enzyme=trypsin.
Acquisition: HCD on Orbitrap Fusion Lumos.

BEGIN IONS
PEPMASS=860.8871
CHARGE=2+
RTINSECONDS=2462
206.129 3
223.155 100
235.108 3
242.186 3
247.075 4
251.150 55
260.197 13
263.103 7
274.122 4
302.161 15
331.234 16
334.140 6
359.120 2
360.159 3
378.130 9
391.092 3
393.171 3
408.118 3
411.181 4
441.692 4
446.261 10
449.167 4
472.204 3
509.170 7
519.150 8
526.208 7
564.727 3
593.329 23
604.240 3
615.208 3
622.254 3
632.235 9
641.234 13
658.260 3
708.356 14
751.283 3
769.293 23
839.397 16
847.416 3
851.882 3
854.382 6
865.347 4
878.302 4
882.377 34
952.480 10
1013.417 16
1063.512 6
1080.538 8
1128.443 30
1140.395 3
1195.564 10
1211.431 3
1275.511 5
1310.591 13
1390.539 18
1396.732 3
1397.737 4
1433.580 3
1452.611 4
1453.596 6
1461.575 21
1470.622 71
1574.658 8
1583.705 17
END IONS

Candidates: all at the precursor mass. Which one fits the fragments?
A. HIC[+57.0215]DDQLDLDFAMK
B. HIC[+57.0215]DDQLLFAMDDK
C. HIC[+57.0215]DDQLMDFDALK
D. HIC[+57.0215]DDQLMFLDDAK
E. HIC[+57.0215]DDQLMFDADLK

C, HIC[+57.0215]DDQLMDFDALK.

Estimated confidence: 0.99
Interpreted peaks: 260.197 y2, 331.234 y3, 446.261 y4, 593.329 y5, 708.356 y6, 839.397 y7, 952.480 y8, 1080.538 y9, 1195.564 y10, 1310.591 y11, 1470.622 y12, 1583.705 y13, 251.150 b2, 411.181 b3, 526.208 b4, 641.234 b5, 769.293 b6, 882.377 b7, 441.692 b7 2+, 1013.417 b8, 1128.443 b9, 564.727 b9 2+, 1275.511 b10, 1390.539 b11, 1461.575 b12, 1574.658 b13, 242.186 y2-H2O, 1063.512 y9-NH3, 1452.611 y12-H2O, 1453.596 y12-NH3, 393.171 b3-H2O, 751.283 b6-H2O, 865.347 b7-NH3, 223.155 a2, 854.382 a7, 1433.580 a12, 851.882 prec-H2O 2+, 235.108 DF-CO internal, 247.075 MD internal, 263.103 DF internal, 274.122 IC[+57.0215] internal, 334.140 FDA internal, 359.120 DDQ internal, 360.159 LMD internal, 378.130 DFD internal, 391.092 C[+57.0215]DD internal, 449.167 DFDA internal, 472.204 DDQL internal, 509.170 MDFD internal, 519.150 C[+57.0215]DDQ internal